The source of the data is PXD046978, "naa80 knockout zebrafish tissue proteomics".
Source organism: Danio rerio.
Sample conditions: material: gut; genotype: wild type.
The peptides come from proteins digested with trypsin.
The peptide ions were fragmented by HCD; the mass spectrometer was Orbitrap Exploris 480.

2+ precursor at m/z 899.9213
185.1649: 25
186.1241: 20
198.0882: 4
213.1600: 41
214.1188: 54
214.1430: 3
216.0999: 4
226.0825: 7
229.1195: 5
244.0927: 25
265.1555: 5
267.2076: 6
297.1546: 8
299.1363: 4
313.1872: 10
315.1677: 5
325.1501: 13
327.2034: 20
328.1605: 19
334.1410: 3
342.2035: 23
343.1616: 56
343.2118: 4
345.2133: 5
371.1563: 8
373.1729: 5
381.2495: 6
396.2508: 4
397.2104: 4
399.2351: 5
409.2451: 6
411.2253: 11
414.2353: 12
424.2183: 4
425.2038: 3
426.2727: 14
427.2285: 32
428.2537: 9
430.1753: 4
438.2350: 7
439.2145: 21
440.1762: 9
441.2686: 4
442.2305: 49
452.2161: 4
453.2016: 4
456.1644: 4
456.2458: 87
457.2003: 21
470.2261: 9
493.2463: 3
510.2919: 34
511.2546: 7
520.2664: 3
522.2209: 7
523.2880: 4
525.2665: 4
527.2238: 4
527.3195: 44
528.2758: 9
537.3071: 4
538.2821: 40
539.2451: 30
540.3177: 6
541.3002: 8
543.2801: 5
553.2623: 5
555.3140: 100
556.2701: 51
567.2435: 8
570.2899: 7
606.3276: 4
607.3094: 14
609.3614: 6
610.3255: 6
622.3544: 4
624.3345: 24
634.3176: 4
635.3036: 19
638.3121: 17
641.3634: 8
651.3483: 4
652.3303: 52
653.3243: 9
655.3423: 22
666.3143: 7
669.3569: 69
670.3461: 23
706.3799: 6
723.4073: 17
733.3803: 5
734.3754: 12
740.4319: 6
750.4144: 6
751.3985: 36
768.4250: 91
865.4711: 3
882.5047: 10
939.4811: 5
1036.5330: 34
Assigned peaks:
ion	m/z
y4+	456.2458
y10+	1036.5330
y4-H2O+	438.2350
y5+	543.2801
y9+	939.4811
y5-H2O+	525.2665
b3+	334.1410
Peptide call: AFDPSNMPPGIESPPDK, 0.15; or AFDPSNMPPGIEPSPDK, 0.15
The peaks leave doubt about the order of one residue pair.
Precursor neutral mass: 1797.828 Da